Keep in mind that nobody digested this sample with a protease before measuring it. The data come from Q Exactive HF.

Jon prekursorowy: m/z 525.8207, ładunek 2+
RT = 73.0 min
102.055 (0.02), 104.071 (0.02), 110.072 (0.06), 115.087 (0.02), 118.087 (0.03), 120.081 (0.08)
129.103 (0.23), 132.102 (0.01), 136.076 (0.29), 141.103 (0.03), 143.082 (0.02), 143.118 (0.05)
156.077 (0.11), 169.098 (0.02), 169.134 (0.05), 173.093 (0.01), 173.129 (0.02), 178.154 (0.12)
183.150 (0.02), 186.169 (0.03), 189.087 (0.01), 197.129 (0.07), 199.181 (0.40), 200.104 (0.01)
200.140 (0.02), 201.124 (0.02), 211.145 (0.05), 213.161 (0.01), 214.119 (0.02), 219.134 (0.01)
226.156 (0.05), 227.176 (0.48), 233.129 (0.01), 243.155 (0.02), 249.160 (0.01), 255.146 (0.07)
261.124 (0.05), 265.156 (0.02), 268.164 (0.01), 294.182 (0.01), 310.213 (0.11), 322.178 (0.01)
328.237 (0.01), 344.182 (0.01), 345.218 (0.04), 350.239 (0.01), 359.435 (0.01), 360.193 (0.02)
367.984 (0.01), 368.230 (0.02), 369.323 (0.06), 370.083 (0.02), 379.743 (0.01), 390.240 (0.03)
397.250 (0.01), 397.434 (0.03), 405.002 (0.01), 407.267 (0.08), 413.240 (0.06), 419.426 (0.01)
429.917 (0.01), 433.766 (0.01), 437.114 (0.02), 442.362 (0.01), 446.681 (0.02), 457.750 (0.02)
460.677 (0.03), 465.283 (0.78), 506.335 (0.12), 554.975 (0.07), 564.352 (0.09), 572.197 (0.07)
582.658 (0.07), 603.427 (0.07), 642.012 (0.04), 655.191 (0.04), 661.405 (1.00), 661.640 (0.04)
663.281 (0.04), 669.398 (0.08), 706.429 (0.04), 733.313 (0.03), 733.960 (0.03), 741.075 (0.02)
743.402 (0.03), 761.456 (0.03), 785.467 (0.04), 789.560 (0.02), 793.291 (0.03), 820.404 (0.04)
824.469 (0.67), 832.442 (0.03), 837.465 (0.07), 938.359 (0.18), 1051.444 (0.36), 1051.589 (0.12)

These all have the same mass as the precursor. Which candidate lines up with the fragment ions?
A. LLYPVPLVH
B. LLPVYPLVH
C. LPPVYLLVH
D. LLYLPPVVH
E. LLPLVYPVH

Best fit: A
Tally of matched b and y ions: 9 for A, 6 for B, 5 for C, 6 for D and 4 for E.

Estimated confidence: 0.99
Explained peaks: 110.072 immonium H; 136.076 immonium Y; 156.077 y1; 169.134 internal PV-CO; 183.150 internal PL-CO; 197.129 internal PV; 199.181 a2; 211.145 internal PL; 213.161 internal LV; 227.176 b2; 233.129 internal YP-CO; 255.146 y2; 261.124 internal YP; 294.182 internal PVP; 310.213 internal VPL; 360.193 internal YPV; 368.230 y3; 390.240 b3; 407.267 internal PVPL; 465.283 y4; 506.335 internal PVPLV; 564.352 y5; 661.405 y6; 824.469 y7